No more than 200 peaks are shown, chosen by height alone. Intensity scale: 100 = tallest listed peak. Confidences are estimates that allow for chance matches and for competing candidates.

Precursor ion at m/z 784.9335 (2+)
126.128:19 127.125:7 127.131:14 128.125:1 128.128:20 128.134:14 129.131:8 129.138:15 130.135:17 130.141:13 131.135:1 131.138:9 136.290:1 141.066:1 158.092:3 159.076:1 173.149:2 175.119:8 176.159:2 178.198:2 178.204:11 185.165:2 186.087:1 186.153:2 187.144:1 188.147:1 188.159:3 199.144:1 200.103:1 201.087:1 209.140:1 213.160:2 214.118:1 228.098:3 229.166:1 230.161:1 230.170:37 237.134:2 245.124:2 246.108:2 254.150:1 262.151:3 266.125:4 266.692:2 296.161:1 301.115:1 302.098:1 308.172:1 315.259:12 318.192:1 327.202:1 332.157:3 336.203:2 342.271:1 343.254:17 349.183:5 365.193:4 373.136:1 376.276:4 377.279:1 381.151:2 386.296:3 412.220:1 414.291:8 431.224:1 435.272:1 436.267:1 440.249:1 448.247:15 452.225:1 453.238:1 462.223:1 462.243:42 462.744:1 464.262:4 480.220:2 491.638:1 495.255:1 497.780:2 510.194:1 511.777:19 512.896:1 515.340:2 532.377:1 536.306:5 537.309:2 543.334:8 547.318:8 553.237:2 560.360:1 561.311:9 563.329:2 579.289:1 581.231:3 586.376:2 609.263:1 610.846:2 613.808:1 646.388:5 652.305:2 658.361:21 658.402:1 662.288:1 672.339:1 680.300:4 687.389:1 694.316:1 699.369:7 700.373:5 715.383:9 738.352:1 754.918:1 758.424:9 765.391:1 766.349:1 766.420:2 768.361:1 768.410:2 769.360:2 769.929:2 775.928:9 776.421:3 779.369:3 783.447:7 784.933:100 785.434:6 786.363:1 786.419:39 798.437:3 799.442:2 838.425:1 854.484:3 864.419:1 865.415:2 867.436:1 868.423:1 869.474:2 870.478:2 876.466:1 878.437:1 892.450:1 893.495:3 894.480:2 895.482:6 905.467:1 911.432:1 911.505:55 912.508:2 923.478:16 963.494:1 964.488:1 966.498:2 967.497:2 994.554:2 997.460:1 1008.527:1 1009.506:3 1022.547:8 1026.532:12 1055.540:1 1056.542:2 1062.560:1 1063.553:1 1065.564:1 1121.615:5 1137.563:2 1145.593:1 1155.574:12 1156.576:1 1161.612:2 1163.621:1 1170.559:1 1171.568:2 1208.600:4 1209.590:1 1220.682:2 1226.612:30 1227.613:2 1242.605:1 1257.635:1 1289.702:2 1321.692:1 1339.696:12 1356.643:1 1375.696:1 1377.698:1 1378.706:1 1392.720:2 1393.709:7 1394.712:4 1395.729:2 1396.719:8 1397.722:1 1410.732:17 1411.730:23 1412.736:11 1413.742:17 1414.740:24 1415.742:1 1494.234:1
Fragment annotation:
175.119	y1
262.151	y2
349.183	y3
448.247	y4
547.318	y5
646.388	y6
854.484	y8
911.505	y9
1026.532	y10
1155.574	y11
1226.612	y12
613.808	y12 2+
343.254	b1
414.291	b2
543.334	b3
658.361	b4
715.383	b5
923.478	b7
462.243	b7 2+
1022.547	b8
511.777	b8 2+
1121.615	b9
561.311	b9 2+
1220.682	b10
610.846	b10 2+
158.092	y1-NH3
245.124	y2-NH3
332.157	y3-NH3
431.224	y4-NH3
766.420	y7-NH3
893.495	y9-H2O
894.480	y9-NH3
1008.527	y10-H2O
1009.506	y10-NH3
1137.563	y11-H2O
1208.600	y12-H2O
768.410	b6-H2O
905.467	b7-H2O
453.238	b7-H2O 2+
1289.702	b11-H2O
315.259	a1
386.296	a2
515.340	a3
687.389	a5
895.482	a7
994.554	a8
775.928	parent-H2O 2+
784.933	parent 2+
199.144	internal VV
201.087	internal AE
209.140	internal HV-CO
237.134	internal HV
266.125	internal GAH
302.098	internal EDG
308.172	internal AHV
336.203	internal HVV
365.193	internal GAHV
373.136	internal AEDG
381.151	internal DGAH
435.272	internal HVVV
230.170	intact tag
126.128	reporter ion
127.125	reporter ion
127.131	reporter ion
128.125	reporter ion
128.128	reporter ion
128.134	reporter ion
129.131	reporter ion
129.138	reporter ion
130.135	reporter ion
130.141	reporter ion
131.135	reporter ion
131.138	reporter ion
462.744	b7 2+ isotope
785.434	parent 2+ isotope
912.508	y9 isotope
1156.576	y11 isotope
1227.613	y12 isotope
Plausible peptides:
#1 (tmt)-LAEDGAHVVVSSR	very high
PTMs: a TMT 6/10/11-plex tag on the N-terminus
Chemical formula: C64[13C]4H114N19[15N]O22
Calculated mass: 1567.8521 Da
Share of listed intensity explained: 66%
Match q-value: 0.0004
Source protein: Dehydrogenase/reductase SDR family member 4 (Dhrs4, Q99LB2)
Residues: 53-65
Taxon: Mus musculus
Precursor neutral mass: 1567.852 Da

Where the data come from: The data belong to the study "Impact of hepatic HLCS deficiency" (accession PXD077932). The sample comes from Mus musculus. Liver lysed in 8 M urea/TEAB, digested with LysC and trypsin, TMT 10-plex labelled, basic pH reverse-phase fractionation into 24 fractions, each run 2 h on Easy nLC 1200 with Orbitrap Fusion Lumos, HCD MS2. Experimental condition: run type: fraction series; material: liver; genotype: Hlcs floxed; time: 24 h fasted; tmt mix: eGFP-injected control and iCre-injected Hlcs liver knockout; fraction: 19. Digested with trypsin. Instrument: Orbitrap Fusion Lumos, HCD.